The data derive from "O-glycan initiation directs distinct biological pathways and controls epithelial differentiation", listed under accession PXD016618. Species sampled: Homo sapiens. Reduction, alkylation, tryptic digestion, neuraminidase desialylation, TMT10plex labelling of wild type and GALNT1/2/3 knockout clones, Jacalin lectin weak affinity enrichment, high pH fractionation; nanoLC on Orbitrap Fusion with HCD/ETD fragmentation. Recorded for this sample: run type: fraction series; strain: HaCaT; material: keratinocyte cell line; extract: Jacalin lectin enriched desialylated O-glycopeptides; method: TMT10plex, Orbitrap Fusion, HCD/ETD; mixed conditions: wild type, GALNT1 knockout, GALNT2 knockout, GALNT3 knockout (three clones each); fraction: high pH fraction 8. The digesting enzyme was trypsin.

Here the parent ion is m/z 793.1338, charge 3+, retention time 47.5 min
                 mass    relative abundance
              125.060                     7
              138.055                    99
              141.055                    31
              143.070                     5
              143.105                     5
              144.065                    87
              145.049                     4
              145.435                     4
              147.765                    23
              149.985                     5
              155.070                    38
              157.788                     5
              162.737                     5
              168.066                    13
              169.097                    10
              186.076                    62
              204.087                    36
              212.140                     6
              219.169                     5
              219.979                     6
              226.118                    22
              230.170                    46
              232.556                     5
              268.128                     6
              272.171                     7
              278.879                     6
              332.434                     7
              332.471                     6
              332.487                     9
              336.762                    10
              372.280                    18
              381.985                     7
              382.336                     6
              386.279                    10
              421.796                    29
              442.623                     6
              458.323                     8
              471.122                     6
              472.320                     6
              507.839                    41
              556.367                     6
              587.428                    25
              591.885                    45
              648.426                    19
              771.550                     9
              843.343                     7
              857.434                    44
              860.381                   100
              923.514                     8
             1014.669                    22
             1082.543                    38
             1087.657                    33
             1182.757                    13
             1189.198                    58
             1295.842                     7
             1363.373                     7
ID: [+229.1629]-K[+229.1629]LAATAPALPQPPSTPR + O-linked sugar of composition HexNAc1 (+203.079 Da) (site open) [probable]
What each peak is:
138.06,HexNAc fragment oxonium
144.07,HexNAc fragment oxonium
168.07,HexNAc-2H2O oxonium
169.10,AP internal
186.08,HexNAc-H2O oxonium
204.09,HexNAc oxonium
226.12,PQ internal
230.17,intact tag
272.17,y2
386.28,b3++
421.80,b4++
472.32,b5++
507.84,b6++
556.37,b7++
587.43,b1
591.89,b8++
648.43,b9++
771.55,b3
1014.67,b6
1087.66,Y0++
1182.76,b8
1189.20,Y1++
1295.84,b9